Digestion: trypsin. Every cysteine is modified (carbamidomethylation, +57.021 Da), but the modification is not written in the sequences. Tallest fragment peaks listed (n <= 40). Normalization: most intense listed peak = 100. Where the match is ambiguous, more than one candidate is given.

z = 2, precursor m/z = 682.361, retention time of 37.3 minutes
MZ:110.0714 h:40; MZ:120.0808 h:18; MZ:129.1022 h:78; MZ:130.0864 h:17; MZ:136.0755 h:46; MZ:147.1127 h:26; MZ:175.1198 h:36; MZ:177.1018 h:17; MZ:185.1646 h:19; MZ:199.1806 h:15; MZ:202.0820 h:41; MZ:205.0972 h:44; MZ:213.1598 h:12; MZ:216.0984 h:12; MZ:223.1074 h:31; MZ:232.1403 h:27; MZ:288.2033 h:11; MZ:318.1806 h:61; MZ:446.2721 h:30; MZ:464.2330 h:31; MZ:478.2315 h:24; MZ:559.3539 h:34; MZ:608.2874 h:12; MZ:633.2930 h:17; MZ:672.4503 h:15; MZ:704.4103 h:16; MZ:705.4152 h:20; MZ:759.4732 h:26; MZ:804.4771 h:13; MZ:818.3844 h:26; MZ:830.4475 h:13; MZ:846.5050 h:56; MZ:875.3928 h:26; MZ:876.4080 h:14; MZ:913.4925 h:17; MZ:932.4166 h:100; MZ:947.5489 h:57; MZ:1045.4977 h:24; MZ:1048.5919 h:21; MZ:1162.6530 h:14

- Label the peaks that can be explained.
  y1 175.1198
y2 232.1403
y4 446.2721
y5 559.3539
y6 672.4503
y7 759.4732
y8 846.5050
y9 947.5489
y10 1048.5919
y11 1162.6530
b2 202.0820

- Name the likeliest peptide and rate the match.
  SNNTTSSIITIGR, 0.99

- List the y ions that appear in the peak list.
  y1, y2, y4, y5, y6, y7, y8, y9, y10 and y11.

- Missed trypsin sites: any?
  No missed cleavages.

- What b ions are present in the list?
  b2.

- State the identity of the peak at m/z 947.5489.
  Peak at m/z 947.5489, assigned y9: the last 9 residues (TSSIITIGR), charge 1+.